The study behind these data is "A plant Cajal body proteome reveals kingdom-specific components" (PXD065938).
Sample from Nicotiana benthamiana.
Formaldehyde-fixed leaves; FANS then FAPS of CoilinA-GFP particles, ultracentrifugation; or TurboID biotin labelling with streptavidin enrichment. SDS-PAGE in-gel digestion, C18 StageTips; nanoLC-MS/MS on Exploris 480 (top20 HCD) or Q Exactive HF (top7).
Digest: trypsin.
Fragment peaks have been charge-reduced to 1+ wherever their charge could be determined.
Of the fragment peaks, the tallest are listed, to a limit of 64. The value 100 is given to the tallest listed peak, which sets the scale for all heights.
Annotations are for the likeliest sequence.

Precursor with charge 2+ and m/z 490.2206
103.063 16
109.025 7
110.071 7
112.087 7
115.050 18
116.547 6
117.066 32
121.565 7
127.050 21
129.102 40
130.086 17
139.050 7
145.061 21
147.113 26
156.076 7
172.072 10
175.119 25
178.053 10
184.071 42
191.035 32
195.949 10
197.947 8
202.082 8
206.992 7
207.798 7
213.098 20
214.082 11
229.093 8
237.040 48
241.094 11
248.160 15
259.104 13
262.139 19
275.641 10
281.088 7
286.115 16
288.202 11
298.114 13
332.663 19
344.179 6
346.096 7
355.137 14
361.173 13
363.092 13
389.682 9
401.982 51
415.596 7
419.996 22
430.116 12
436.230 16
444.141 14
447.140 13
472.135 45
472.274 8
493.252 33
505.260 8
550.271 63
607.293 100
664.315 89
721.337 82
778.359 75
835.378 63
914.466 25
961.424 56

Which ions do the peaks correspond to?
175.119  y1 +R
493.252  y5
550.271  y6 +G
275.641  y6^2
607.293  y7 +G
664.315  y8 +G
332.663  y8^2
721.337  y9 +G
361.173  y9^2
778.359  y10 +G
389.682  y10^2
835.378  y11 +G
145.061  b2 +GS
202.082  b3 +G
259.104  b4 +G
127.050  b2-H2O
184.071  b3-H2O
241.094  b4-H2O
298.114  b5-H2O
355.137  b6-H2O
117.066  a2
115.050  int(GG)
172.072  int(GGG)
229.093  int(GGGG)
112.087  imm R-NH3

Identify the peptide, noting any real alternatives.
GSGGGGGGFGGGR
How sure: confident

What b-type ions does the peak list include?
b2, b3 and b4.

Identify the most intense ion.
The ion y7 gives the peak at m/z 607.293; it corresponds to the last 7 residues (GGFGGGR), charge 1+.

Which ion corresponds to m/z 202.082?
m/z 202.082 is b3: the first 3 residues (GSG), charge 1+.

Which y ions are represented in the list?
y1, y5, y6, y7, y8, y9, y10 and y11.